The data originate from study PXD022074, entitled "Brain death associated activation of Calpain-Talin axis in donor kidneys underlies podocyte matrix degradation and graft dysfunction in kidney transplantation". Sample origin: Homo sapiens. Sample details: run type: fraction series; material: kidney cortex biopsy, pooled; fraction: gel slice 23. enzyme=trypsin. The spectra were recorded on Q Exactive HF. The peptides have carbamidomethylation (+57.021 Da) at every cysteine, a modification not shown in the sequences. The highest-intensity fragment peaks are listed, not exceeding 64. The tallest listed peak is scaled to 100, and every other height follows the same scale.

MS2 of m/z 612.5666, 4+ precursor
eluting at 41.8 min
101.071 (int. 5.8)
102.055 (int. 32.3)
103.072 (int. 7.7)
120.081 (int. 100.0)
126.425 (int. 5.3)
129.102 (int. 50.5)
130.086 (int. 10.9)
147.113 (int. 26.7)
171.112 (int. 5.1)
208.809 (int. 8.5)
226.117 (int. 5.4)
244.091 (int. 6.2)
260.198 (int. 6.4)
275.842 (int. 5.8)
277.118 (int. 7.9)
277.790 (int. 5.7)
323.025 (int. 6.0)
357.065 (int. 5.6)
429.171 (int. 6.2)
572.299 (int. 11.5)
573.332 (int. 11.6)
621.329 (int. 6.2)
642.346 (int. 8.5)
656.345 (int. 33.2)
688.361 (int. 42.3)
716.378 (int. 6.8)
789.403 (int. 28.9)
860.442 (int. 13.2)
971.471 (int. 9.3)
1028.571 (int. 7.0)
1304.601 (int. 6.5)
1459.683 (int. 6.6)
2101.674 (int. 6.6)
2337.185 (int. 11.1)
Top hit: GADKTVKGPDGLTAFEATDNQAIK - 90%
Mods: none
Calculated monoisotopic mass: 2446.2340 Da
Precursor error: +1.4 ppm
Matched intensity: 79%
Backbone bonds with an ion: 9 of 23
Protein: Myotrophin (MTPN, P58546)
Position in protein: 91-114
Order not shown by the fragments: G1-D3, K4-V6, K7-A14, F15-E16, N20-A22
Annotation:
- y1, 147.113
- y2, 260.198
- y5, 573.332
- y6, 688.361
- y7, 789.403
- y8, 860.442
- b3, 244.091
- b6, 572.299
- b14++, 656.345
- y1-H2O, 129.102
- y1-NH3, 130.086
- y9-H2O, 971.471
- a2, 101.071
- int. GL, 171.112
- int. FE, 277.118
- int. DNQA, 429.171
- imm(E), 102.055
- imm(F), 120.081